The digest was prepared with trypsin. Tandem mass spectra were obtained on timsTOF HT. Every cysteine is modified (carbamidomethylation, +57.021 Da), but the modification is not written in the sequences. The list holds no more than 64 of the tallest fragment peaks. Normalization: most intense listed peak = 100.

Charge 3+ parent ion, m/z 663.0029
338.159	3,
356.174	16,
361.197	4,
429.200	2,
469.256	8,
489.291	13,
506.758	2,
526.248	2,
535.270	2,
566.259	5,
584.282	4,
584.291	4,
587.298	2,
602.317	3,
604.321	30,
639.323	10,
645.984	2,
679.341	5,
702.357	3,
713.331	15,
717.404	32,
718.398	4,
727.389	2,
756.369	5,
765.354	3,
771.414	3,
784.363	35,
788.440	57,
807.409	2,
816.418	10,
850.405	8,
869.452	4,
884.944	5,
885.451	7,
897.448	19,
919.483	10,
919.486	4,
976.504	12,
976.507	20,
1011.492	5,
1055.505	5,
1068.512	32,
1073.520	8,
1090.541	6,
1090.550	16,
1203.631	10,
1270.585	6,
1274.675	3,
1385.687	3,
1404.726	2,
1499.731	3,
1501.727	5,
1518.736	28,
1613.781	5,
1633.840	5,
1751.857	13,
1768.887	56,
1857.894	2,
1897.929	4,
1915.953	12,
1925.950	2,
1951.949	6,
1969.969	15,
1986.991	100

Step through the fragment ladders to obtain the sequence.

The precursor is at m/z 663.0029, its charge is 3+, and its neutral mass is 1985.987 Da.

y ladder, starting at 19.018 for water plus a proton, read from the C-terminus:
y2 361.197: +342.179 = a gap that may be R + W (this step gives no order)
y3 489.291: +128.094 = K
y4 604.321: +115.030 = D
y5 717.404: +113.083 = L/I
y6 788.440: +71.036 = A
y7 919.483: +131.043 = M
y8 976.504: +57.021 = G
y9 1090.550: +114.046 = N
y10 1203.631: +113.081 = L/I
y11 1274.675: +71.044 = A
y13 1518.736: +244.061 = a gap that may be D + E (this step gives no order)
y15 1768.887: +250.151 = a gap that may be H + L/I (this step gives no order)
y16 1915.953: +147.066 = F
Subtracting the last y ion from MH+: 71.04 = A

Reading the b ions from the N-terminus, with a proton (1.007) as the start:
b 356.174: +355.167 = a stretch of undetermined residues
b 469.256: +113.082 = L/I
b 584.282: +115.026 = D
b 713.331: +129.049 = E
b 784.363: +71.032 = A
b 897.448: +113.085 = L/I
b 1011.492: +114.044 = N
b 1068.512: +57.020 = G
b 1270.585: +202.073 = a gap that may be A + M, or D + S (this step gives no order)

b 356.174 plus y 1768.887 differs from the neutral mass plus two protons by 137.06 = H

Combined: AFHLDEALNGMALDK<gap 342.179>. These steps give only the mass of each gap. Read L as L or I.

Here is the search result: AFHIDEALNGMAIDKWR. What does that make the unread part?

- WR: calculated 342.180, observed 342.179
Its calculated mass is 1985.978 Da, and the precursor gives 1985.987.

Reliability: almost certain
What each peak is: 361.197 = y2, 489.291 = y3, 604.321 = y4, 717.404 = y5, 788.440 = y6, 919.483 = y7, 976.504 = y8, 1090.550 = y9, 1203.631 = y10, 602.317 = y10 2+, 1274.675 = y11, 702.357 = y12 2+, 1518.736 = y13, 816.418 = y14 2+, 1768.887 = y15, 884.944 = y15 2+, 1915.953 = y16, 639.323 = y16 3+, 356.174 = b3, 469.256 = b4, 584.282 = b5, 713.331 = b6, 784.363 = b7, 897.448 = b8, 1011.492 = b9, 1068.512 = b10, 1270.585 = b12, 587.298 = y4-NH3, 771.414 = y6-NH3, 1073.520 = y9-NH3, 1385.687 = y12-H2O, 1501.727 = y13-NH3, 807.409 = y14-H2O 2+, 1751.857 = y15-NH3, 1897.929 = y16-H2O, 338.159 = b3-H2O, 526.248 = b10-NH3 2+, 756.369 = a7, 869.452 = a8, 1986.991 = p, 429.200 = int. IDEA, 885.451 = y15 2+ 13C